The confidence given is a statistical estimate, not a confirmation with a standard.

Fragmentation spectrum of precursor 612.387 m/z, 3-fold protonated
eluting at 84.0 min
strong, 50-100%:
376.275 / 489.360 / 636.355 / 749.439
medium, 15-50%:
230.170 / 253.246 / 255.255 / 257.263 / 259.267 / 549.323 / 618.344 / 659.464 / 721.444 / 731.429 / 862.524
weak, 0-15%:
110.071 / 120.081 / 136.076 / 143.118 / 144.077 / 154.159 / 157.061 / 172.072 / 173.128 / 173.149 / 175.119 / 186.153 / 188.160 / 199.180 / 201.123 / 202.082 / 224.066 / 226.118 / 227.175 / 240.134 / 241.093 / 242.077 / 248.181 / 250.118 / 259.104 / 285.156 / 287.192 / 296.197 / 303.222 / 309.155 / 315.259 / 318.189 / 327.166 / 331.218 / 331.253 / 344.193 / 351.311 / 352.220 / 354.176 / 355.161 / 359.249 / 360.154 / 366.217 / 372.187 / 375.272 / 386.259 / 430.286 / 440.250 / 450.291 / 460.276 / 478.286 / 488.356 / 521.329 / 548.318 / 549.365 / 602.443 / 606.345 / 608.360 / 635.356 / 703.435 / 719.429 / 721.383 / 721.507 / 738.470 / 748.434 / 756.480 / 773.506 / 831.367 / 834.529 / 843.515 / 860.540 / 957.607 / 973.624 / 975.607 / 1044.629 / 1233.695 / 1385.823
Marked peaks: y1 at 376.275 | y2 at 489.360 | y3 at 602.443 | y4 at 659.464 | y5 at 773.506 | y6 at 860.540 | y7 at 973.624 | b1 at 331.218 | b2 at 478.286 | b3 at 549.323 | b4 at 636.355 | b5 at 749.439 | b6 at 862.524 | b7 at 975.607 | b10 at 1233.695 | y1-NH3 at 359.249 | y5-NH3 at 756.480 | y6-NH3 at 843.515 | b2-H2O at 460.276 | b4-H2O at 618.344 | b5-H2O at 731.429 | b8-H2O at 1044.629 | a1 at 303.222 | a2 at 450.291 | a3 at 521.329 | a4 at 608.360 | a5 at 721.444 | a6 at 834.529 | NG-CO internal at 144.077 | NG internal at 172.072 | SL-CO internal at 173.128 | LI-CO internal at 199.180 | SL internal at 201.123 | SN internal at 202.082 | LI internal at 227.175 | SNG-H2O internal at 241.093 | SNG internal at 259.104 | NGL internal at 285.156 | LSNG internal at 372.187 | imm(F) at 120.081 | cleaved tag at 230.170
Putative peptide: (tmt)-TFASLILSNGLIK(tmt) 99%
Modified residues: a TMT 6/10/11-plex tag on the N-terminus and a TMT 6/10/11-plex tag on K13
Calculated monoisotopic mass: 1834.1334 Da
Cleavages seen: 12 of 12
Protein: Fasciclin-like arabinogalactan protein 10 (KIW84_033783, A0A9D4XWT6)
Protein's organism: Pisum sativum
Precursor neutral mass: 1834.139 Da

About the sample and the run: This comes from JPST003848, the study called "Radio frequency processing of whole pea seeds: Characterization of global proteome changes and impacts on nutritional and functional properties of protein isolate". Taxonomy: Lathyrus oleraceus subsp. oleraceus. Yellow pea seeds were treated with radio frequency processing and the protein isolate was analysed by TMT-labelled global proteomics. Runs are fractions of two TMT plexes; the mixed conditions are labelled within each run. Conditions of this sample: material: seed protein isolate. The protease here was trypsin. The measurements were made on Q Exactive.